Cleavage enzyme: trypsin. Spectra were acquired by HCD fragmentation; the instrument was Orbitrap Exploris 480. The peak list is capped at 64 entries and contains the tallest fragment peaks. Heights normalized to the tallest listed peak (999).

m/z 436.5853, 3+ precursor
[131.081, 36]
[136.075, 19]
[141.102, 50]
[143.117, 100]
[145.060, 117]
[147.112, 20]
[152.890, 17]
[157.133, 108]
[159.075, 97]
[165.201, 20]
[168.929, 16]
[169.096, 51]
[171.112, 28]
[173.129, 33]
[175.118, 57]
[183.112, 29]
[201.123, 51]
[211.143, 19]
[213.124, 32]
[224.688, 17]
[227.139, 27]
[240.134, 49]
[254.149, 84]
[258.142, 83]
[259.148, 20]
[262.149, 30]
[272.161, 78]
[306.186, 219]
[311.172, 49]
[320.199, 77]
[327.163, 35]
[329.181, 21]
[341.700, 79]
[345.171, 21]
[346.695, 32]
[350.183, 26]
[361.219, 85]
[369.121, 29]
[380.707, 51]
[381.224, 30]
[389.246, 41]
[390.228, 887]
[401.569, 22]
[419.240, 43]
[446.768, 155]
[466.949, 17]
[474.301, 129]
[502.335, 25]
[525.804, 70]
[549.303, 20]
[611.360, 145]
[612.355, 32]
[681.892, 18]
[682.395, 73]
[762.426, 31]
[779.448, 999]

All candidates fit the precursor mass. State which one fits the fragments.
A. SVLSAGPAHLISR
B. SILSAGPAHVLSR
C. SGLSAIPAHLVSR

Candidate C. Matches (b and y ions) = 2 for A, 10 for B and 15 for C.

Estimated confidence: very strong, 99%
Ion assignments: {"int(SA-CO)": 131.08, "int(PA-CO)": 141.10, "int(GL-CO)": 143.12, "b2": 145.06, "int(SA)": 159.08, "int(PA)": 169.10, "int(GL)": 171.11, "int(LS-CO)": 173.13, "y1": 175.12, "int(LS-H2O)": 183.11, "int(LS)": 201.12, "int(IP)": 211.14, "b3-H2O": 240.13, "int(LSA-H2O)": 254.15, "b3": 258.14, "y2": 262.15, "int(LSA)": 272.16, "y5²⁺": 306.19, "b4-H2O": 327.16, "int(GLSA)": 329.18, "y6²⁺": 341.70, "b4": 345.17, "y3": 361.22, "y7-H2O²⁺": 381.22, "y7²⁺": 390.23, "int(IPAH)": 419.24, "y8²⁺": 446.77, "y4": 474.30, "y10²⁺": 525.80, "y5": 611.36, "y6": 682.40, "y7-NH3": 762.43, "y7": 779.45}